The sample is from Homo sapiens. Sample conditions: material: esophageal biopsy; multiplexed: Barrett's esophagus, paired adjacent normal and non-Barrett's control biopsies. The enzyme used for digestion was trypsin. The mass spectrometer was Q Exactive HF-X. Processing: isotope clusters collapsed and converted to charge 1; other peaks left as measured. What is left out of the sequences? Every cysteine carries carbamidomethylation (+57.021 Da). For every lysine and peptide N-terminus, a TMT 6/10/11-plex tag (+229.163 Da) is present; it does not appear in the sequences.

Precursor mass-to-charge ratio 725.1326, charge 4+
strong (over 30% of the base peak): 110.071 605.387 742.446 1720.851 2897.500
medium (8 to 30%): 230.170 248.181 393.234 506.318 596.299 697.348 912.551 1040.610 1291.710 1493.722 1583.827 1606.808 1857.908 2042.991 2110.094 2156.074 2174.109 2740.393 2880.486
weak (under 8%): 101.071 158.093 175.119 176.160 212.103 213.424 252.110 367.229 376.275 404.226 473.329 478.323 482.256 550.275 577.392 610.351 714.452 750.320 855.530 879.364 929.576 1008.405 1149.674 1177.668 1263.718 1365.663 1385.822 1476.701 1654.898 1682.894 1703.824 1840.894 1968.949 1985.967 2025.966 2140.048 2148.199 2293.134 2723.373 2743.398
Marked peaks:
y1	175.119
y3	404.226
y6	750.320
y7	879.364
y8	1008.405
y9	1365.663
y10	1493.722
y11	1606.808
y12	1720.851
y13	1857.908
y14	1985.967
y15	2042.991
y16	2156.074
y17	2293.134
b1	393.234
b2	506.318
b3	605.387
b4	742.446
b5	855.530
b6	912.551
b7	1040.610
b8	1177.668
b9	1291.710
b14	2148.199
y1-NH3	158.093
y10-NH3	1476.701
y12-NH3	1703.824
y13-NH3	1840.894
y14-NH3	1968.949
y15-NH3	2025.966
a2	478.323
a3	577.392
a4	714.452
a8	1149.674
a9	1263.718
prec	2897.500
internal HN	252.110
immonium Q	101.071
immonium H	110.071
intact tag	230.170
Interpretation: YIVHLGQHNLQKEEGCEQTR
Reliability: confident
Mods: only the fixed ones | Formula: C119[13C]8H203N35[15N]2O38S | Calculated mass: 2896.5020 Da | Share of listed intensity explained: 76% | From protein: Kallikrein-11 (KLK11, Q9UBX7) | Species: Homo sapiens | Observed mass: 2896.501 Da | Order not fixed by the main ion series: G15-E17, Q18-T19